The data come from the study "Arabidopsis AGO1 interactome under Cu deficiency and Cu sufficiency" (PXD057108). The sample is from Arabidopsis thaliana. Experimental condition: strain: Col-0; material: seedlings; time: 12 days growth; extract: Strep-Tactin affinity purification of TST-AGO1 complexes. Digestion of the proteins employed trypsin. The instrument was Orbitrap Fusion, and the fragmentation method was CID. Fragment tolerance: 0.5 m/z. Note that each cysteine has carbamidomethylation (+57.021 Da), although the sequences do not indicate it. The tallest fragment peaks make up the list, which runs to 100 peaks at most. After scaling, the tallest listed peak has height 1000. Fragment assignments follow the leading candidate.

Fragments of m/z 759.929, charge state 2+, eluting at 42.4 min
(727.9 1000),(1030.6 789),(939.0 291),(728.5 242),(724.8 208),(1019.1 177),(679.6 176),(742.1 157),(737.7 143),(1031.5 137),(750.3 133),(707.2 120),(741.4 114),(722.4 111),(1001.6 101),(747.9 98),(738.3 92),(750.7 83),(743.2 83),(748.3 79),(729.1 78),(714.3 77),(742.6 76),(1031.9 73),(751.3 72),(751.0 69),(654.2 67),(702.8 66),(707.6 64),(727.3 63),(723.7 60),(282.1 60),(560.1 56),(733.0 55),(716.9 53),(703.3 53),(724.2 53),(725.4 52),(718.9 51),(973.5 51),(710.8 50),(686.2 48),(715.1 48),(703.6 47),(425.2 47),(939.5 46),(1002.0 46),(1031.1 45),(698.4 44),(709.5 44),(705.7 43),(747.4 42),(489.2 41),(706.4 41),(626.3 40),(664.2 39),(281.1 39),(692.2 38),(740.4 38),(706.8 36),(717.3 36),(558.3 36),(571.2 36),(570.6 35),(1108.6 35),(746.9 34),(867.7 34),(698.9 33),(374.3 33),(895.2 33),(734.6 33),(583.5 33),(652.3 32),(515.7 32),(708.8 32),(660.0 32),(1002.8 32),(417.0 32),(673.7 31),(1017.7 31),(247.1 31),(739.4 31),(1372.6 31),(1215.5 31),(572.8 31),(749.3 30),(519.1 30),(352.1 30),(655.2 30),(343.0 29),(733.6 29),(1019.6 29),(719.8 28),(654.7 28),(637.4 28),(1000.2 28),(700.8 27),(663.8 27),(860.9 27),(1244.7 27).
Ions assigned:
* 374.3 = y3 +AQR
* 1030.6 = y9
* 247.1 = b2 +M[+15.9949]V
* 489.2 = b5 +GGK
* 750.7 = parent-H2O^2
Potential peptides:
1) M[+15.9949]VGGKPLYVALAQR - probable
Calculated mass: 1517.8388 Da | Backbone bonds with an ion: 3 of 13 | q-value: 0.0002 | Measured neutral mass: 1517.843 Da